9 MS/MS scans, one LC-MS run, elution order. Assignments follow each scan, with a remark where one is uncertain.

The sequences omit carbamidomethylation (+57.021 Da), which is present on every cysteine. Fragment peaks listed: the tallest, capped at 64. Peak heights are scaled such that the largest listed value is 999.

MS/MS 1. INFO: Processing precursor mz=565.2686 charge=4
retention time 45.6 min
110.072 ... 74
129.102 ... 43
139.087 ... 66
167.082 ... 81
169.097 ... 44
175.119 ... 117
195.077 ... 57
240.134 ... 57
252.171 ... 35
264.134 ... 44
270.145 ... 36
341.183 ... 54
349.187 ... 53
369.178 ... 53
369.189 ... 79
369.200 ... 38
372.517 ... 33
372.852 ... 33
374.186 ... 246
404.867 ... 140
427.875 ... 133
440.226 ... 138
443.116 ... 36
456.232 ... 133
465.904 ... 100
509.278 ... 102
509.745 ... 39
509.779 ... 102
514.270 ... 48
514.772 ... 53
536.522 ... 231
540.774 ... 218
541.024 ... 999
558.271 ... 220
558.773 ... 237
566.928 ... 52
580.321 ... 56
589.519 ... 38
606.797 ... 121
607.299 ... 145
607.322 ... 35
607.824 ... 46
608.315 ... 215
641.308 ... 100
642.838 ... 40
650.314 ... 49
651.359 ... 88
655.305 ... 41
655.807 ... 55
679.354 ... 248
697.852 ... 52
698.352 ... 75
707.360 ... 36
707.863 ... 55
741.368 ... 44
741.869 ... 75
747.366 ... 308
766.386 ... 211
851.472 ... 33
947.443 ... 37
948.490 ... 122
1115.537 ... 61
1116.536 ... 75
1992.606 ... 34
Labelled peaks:
mz,ion
175.119,y1 +R
369.200,y3 +GH
456.232,y4 +S
650.314,y6 +GH
747.366,y7 +P
374.186,y7++
947.443,y9 +AE
509.745,y10++ +A
1115.537,y11 +P
558.271,y11++
372.517,y11+++
606.797,y12++ +P
404.867,y12+++
369.189,b3 +RPD
440.226,b4 +A
608.315,b6 +PA
679.354,b7 +A
766.386,b8 +S
641.308,y13-H3PO4++
697.852,y14-H3PO4++
741.368,y15-H3PO4++
948.490,b10-H3PO4
607.322,b13-H3PO4++
642.838,b14-H3PO4++
707.360,b15-H3PO4++
580.321,a6
651.359,a7
540.774,parent-H3PO4++++
169.097,int. AP
240.134,int. APA
369.178,int. PAAE
110.072,imm H
372.852,y11+++ isotope
558.773,y11++ isotope
607.299,y12++ isotope
607.824,b13-H3PO4++ isotope
698.352,y14-H3PO4++ isotope
707.863,b15-H3PO4++ isotope
741.869,y15-H3PO4++ isotope
1116.536,y11 isotope
Best hit: RPDAPAASLS[Phospho]PPAAEPGHSGHR
How sure: 0.99
Competing matches: none found

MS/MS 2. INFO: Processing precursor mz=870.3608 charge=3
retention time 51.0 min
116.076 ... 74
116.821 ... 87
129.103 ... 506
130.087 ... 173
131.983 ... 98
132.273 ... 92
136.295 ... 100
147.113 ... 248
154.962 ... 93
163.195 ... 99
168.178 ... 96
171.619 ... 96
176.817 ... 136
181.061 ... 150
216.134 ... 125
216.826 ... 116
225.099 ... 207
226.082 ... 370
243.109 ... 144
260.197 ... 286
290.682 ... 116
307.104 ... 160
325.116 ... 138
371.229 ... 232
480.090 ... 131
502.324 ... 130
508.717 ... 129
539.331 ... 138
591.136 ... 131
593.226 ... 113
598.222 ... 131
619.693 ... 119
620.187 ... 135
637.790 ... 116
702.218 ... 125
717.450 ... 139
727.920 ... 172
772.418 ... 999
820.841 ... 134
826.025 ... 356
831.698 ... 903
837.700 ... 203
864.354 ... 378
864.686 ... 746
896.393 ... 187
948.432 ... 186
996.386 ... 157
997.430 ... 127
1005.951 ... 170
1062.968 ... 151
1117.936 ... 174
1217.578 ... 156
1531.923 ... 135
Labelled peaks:
mz,ion
147.113,y1 +K
260.197,y2 +L
502.324,y4 +IE
717.450,y6 +SK
896.393,y14++
997.430,y16++ +SD
243.109,b2 +QN
129.103,y1-H2O
130.087,y1-NH3
371.229,y3-H2O
948.432,y16-H3PO4++
1005.951,y17-H3PO4++
1062.968,y18-H3PO4++
225.099,b2-H2O
226.082,b2-NH3
598.222,b6-H2O
837.700,parent-H3PO4+++
864.354,parent-H2O+++
864.686,parent-NH3+++
Best hit: QNGSNDSDRYS[Phospho]DNDEDSKIELK
How sure: 0.80
Competing matches: QNGSNDS[Phospho]DRYSDNDEDSKIELK, 0.10

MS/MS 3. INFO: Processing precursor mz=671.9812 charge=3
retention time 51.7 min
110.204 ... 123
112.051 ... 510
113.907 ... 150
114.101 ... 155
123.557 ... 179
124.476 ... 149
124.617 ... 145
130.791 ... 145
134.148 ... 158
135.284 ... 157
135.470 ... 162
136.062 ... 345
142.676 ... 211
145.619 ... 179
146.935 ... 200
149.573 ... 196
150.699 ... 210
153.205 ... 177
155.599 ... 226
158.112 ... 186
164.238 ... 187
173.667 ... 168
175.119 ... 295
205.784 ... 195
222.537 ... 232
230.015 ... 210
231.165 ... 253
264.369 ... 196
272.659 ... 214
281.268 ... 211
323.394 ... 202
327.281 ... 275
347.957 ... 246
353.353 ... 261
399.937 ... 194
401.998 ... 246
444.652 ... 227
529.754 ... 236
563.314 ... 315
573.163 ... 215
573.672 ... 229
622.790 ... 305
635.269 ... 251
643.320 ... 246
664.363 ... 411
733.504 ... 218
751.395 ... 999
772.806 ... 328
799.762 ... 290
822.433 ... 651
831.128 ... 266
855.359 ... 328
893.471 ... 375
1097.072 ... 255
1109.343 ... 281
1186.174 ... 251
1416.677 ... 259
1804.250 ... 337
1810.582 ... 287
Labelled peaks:
mz,ion
175.119,y1 +R
563.314,y5
664.363,y6 +T
751.395,y7 +S
822.433,y8 +A
893.471,y9 +A
855.359,b18-NH3++
Best hit: GTSRPGT[Phospho]PSAEAASTSSTLR
How sure: 0.50
Competing matches: GTSRPGTPS[Phospho]AEAASTSSTLR, 0.15; GTS[Phospho]RPGTPSAEAASTSSTLR, 0.15; GT[Phospho]SRPGTPSAEAASTSSTLR, 0.05

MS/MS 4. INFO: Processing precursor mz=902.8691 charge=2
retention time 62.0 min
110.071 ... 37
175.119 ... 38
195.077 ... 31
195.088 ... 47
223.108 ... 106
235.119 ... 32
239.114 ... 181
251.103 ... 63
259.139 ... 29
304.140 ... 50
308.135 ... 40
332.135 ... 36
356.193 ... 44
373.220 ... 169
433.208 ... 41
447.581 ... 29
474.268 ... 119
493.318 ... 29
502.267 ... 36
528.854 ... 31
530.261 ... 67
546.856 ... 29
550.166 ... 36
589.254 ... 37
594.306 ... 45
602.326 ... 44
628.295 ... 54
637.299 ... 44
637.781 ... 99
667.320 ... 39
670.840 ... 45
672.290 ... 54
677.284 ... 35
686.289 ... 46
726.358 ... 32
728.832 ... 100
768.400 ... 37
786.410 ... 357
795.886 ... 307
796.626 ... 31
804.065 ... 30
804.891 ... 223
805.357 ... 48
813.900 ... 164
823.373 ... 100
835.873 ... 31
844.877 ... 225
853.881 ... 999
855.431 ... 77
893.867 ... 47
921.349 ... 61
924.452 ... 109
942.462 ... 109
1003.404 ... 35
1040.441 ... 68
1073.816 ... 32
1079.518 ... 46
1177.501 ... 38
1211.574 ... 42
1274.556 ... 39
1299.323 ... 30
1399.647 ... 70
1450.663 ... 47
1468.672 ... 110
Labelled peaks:
mz,ion
175.119,y1 +R
373.220,y3 +PT
474.268,y4 +T
602.326,y5 +Q
786.410,y7 +PS
1040.441,y9 +SS[Phospho]
1177.501,y10 +H
589.254,y10++
1274.556,y11 +P
637.781,y11++
251.103,b2 +SY
259.139,y2-NH3
356.193,y3-NH3
768.400,y7-H2O
855.431,y8-H3PO4
942.462,y9-H3PO4
1079.518,y10-H3PO4
672.290,y12-H3PO4++
728.832,y13-H3PO4++
433.208,b4-H3PO4
530.261,b5-H3PO4
667.320,b6-H3PO4
921.349,b8-H3PO4
223.108,a2
853.881,parent-H3PO4++
893.867,parent-H2O++
235.119,int. PH
110.071,imm H
Best hit: SYIS[Phospho]PHSS[Phospho]PSQTPTR
How sure: 0.95
Competing matches: none found

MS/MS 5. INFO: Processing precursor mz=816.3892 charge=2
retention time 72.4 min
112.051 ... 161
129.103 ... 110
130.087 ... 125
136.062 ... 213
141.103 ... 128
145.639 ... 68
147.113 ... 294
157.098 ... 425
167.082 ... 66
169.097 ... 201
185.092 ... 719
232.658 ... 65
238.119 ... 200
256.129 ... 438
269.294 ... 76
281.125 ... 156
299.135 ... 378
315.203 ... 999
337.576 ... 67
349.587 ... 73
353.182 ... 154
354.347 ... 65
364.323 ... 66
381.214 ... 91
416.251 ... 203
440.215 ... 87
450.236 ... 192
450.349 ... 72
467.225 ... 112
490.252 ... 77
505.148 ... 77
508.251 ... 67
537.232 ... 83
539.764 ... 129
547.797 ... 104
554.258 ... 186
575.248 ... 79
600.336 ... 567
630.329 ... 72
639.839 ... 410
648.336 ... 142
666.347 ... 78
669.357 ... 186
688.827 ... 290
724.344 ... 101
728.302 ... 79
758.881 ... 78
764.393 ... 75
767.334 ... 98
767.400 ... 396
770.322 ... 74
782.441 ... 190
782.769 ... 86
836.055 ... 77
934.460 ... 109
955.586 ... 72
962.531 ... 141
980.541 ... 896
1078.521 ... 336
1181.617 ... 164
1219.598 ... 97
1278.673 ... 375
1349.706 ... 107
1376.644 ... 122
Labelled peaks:
mz,ion
147.113,y1 +K
315.203,y3 +PA
416.251,y4 +T
600.336,y6 +PS
767.334,y7 +S[Phospho]
1078.521,y10 +PTL
539.764,y10++
1376.644,y13 +PSN
688.827,y13++
724.344,y14++ +A
185.092,b2 +SP
256.129,b3 +A
353.182,b4 +P
440.215,b5 +S
554.258,b6 +N
129.103,y1-H2O
130.087,y1-NH3
669.357,y7-H3PO4
782.441,y8-H3PO4
980.541,y10-H3PO4
547.797,y11-H3PO4++
1181.617,y12-H3PO4
1278.673,y13-H3PO4
639.839,y13-H3PO4++
1349.706,y14-H3PO4
167.082,b2-H2O
238.119,b3-H2O
537.232,b6-NH3
934.460,b10-H3PO4
1219.598,b13-H3PO4
157.098,a2
767.400,parent-H3PO4++
141.103,int. PA-CO
169.097,int. PA
281.125,int. PSN-H2O
299.135,int. PSN
467.225,int. PAPSN
Best hit: SPAPSNPTLS[Phospho]PSTPAK
How sure: 0.99
Competing matches: none found

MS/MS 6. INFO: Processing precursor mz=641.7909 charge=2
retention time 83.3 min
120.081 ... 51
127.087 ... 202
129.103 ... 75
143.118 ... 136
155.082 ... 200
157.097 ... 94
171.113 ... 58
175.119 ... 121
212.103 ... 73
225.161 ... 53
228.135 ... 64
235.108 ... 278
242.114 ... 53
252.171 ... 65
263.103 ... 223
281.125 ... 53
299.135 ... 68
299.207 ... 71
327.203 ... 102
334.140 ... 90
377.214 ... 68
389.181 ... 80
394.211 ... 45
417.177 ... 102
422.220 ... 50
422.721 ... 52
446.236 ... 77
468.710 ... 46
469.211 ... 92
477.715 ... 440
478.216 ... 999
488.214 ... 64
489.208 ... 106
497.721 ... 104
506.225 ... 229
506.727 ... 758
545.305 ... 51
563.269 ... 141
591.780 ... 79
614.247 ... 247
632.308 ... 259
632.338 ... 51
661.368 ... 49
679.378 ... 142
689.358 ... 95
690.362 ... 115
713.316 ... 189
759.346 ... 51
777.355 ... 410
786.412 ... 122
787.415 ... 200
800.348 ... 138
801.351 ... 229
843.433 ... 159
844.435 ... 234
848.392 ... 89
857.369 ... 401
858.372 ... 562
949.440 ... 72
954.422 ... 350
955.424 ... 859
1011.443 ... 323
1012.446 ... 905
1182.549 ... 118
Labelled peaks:
mz,ion
777.355,y7
389.181,y7++
848.392,y8 +A
949.440,y9 +T
263.103,b2 +DF
334.140,b3 +A
506.225,b5 +TA
129.103,y1-H2O
679.378,y7-H3PO4
759.346,y7-H2O
417.177,b4-H2O
488.214,b5-H2O
235.108,a2
120.081,imm F
Best hit: DFATAPPTS[Phospho]PAK
How sure: 0.75
Competing matches: DFATAPPT[Phospho]SPAK, 0.15

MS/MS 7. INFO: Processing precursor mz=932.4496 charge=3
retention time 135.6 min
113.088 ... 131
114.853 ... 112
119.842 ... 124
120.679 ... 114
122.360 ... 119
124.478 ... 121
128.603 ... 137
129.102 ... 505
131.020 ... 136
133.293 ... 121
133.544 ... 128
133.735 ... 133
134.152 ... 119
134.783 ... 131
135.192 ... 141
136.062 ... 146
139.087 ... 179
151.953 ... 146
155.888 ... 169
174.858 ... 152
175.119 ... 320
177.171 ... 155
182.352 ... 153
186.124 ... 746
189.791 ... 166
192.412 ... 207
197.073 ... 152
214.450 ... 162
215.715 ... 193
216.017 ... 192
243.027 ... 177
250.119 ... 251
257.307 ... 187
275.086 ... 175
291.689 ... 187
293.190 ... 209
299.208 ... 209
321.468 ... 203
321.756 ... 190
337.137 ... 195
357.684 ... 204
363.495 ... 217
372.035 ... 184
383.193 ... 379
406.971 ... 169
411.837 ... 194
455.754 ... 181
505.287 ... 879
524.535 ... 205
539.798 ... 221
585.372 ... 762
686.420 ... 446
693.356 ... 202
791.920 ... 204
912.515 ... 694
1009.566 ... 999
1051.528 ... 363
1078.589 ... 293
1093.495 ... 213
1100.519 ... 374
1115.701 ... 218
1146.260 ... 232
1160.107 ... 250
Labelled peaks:
mz,ion
175.119,y1 +R
585.372,y5
293.190,y5++
686.420,y6 +T
912.515,y8 +PE
1009.566,y9 +P
505.287,y9++
1100.519,y21++
693.356,b7
186.124,y3-H2O++
1078.589,y10-H3PO4
539.798,y10-H3PO4++
1051.528,y21-H3PO4++
299.208,int. IGK
Best hit: [Gln->pyro-Glu]-QDAIGKPPPSSTSAGNQS[Phospho]PPETPVLTR
How sure: 0.85
Competing matches: none found

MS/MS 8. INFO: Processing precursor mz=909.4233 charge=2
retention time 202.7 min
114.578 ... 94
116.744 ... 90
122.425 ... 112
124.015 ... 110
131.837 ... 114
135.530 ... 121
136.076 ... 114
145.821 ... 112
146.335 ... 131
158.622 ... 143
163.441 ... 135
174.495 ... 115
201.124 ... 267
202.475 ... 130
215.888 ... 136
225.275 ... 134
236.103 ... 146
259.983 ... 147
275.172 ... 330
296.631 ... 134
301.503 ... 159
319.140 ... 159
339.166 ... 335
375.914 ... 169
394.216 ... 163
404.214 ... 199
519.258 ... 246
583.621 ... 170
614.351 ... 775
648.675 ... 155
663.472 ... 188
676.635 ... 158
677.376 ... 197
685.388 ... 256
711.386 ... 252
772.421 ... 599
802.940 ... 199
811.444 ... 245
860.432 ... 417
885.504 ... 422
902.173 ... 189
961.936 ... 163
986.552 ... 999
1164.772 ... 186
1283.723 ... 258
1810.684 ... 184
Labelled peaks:
mz,ion
275.172,y3 +GAK
404.214,y4 +E
614.351,y6 +PL
685.388,y7 +A
772.421,y8 +S
885.504,y9 +L
986.552,y10 +T
1283.723,y13 +PTV
201.124,b2 +SL
860.432,parent-H3PO4++
Best hit: SLS[Phospho]S[Phospho]PTVTLSAPLEGAK
How sure: 0.75
Competing matches: S[Phospho]LSS[Phospho]PTVTLSAPLEGAK, 0.15

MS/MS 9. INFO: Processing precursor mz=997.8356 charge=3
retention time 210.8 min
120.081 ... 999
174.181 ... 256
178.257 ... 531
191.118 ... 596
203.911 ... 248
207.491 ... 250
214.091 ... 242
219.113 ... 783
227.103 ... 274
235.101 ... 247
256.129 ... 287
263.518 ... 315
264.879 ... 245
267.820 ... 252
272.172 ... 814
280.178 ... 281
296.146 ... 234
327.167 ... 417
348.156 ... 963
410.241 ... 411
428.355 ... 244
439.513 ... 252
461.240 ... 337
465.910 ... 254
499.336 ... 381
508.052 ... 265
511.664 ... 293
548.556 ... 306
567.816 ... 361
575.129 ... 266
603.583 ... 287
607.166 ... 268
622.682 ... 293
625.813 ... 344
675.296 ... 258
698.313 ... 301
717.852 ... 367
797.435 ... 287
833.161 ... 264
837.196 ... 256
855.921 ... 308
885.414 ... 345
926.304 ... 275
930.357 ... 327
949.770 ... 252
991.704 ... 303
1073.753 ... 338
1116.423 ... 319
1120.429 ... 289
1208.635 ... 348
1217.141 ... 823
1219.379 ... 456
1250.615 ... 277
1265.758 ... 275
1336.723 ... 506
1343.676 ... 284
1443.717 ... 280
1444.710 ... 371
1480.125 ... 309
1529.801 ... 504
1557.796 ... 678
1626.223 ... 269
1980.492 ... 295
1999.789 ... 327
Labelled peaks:
mz,ion
272.172,y2 +PR
1250.615,y11
625.813,y11++
717.852,y13++ +PS
219.113,b2 +FA
348.156,b3 +E
461.240,b4 +L
1444.710,b12
1557.796,b13 +L
1336.723,y13-H3PO4
1217.141,y22-H3PO4++
191.118,a2
1529.801,a13
120.081,imm F
Best hit: FAELPEFRPEEVLPSPTLQSLATS[Phospho]PR
How sure: 0.55
Competing matches: FAELPEFRPEEVLPSPTLQS[Phospho]LATSPR, 0.25; FAELPEFRPEEVLPSPTLQSLAT[Phospho]SPR, 0.05

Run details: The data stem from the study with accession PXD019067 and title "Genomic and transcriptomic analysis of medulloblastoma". Biological source: Mus musculus. The study asks how loss of the nuclear-envelope phosphatase CTDNEP1 drives MYC-amplified medulloblastoma. Label-free phosphoproteomics compared primary cerebellar neural progenitor cells from Ctdnep1 conditional knockout mice with control mice to find candidate CTDNEP1 substrates. The sample: material: cerebellar neural progenitor cells (primary culture); extract: phosphopeptides. Protein digestion was performed with trypsin. The experiment used LTQ Orbitrap Elite as its mass spectrometer.